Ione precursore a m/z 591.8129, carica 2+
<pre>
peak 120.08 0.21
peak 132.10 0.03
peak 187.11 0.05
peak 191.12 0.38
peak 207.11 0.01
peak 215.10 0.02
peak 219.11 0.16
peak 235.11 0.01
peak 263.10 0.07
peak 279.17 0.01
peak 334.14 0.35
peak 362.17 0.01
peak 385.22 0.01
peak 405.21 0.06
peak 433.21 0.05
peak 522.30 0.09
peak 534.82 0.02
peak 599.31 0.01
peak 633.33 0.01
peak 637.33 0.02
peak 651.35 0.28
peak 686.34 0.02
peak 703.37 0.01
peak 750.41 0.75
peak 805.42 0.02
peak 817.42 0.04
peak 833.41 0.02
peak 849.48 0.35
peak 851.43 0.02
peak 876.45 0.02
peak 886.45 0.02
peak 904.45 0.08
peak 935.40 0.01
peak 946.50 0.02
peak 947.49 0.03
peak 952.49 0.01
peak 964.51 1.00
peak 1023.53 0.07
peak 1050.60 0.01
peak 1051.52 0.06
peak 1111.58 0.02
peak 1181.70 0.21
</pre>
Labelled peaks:
mz,ion
964.51,y8
750.41,y6
191.12,a2
849.48,y7
334.14,b3
651.35,y5
219.11,b2
522.30,y4
904.45,b8
263.10,internal FD
1023.53,a9
1051.52,b9
405.21,a4
433.21,b4
187.11,internal DV-CO
817.42,b7
132.10,y1
947.49,y8-NH3
886.45,b8-H2O
876.45,a8
946.50,y8-H2O
1111.58,y9
215.10,internal DV
633.33,y5-H2O
235.11,internal SF
207.11,internal SF-CO
279.17,y2
362.17,internal FDV
Rank 1: AFDVVERSFL - 0.99
Molecular formula: C55H83N13O16 | Theoretical neutral mass: 1181.6081 Da | Precursor mass error: +2.7 ppm | Share of listed intensity explained: 87% | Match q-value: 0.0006 | From protein: TGF-beta-activated kinase 1 and MAP3K7-binding protein 1 (TAB1, Q15750) | Residues: 109-118 | Taxon: Homo sapiens

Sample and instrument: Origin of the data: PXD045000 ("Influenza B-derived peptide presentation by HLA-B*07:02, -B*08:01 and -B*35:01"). The sample was sourced from Homo sapiens. Sample conditions: strain: C1R.B*07:02; material: B-lymphoblastoid cells; genotype: transfected with HLA-B*07:02; treatment: uninfected; extract: HLA class I peptides immunopurified with W6/32 antibody; fraction: pool 8. No digest: the peptides were measured without adding a protease. The peptides were measured on Q Exactive.